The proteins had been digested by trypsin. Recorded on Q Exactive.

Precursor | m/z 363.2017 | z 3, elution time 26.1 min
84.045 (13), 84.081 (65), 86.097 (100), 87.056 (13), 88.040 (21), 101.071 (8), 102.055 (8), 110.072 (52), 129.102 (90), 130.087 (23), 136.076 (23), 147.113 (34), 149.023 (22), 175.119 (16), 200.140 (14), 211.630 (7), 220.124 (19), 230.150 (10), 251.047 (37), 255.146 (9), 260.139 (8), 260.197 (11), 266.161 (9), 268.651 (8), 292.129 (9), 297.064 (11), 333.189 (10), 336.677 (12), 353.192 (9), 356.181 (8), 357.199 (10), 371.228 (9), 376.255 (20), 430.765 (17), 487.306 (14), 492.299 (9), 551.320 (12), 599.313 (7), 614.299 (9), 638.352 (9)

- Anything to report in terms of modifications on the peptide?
  Modifications to report: none.

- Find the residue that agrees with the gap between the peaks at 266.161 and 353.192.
  Difference 87.031, in line with serine (S) (residue mass 87.032).

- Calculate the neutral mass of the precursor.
  Subtract 1.00728 from the m/z and multiply the result by 3: 1086.583 Da.

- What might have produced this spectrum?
  1. HKSPSYQIK: near certain, 99%

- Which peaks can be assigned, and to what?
  147.113 -> y1; 260.197 -> y2; 551.320 -> y4; 638.352 -> y5; 266.161 -> b2; 353.192 -> b3; 129.102 -> y1-H2O; 130.087 -> y1-NH3; 371.228 -> y3-NH3; 260.139 -> b5-H2O++; 357.199 -> parent-H2O+++; 84.045 -> imm(Q-NH3); 84.081 -> imm(K-NH3); 86.097 -> imm(L/I); 101.071 -> imm(Q); 110.072 -> imm(H); 136.076 -> imm(Y)

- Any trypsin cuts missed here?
  The peptide has 1, after K2.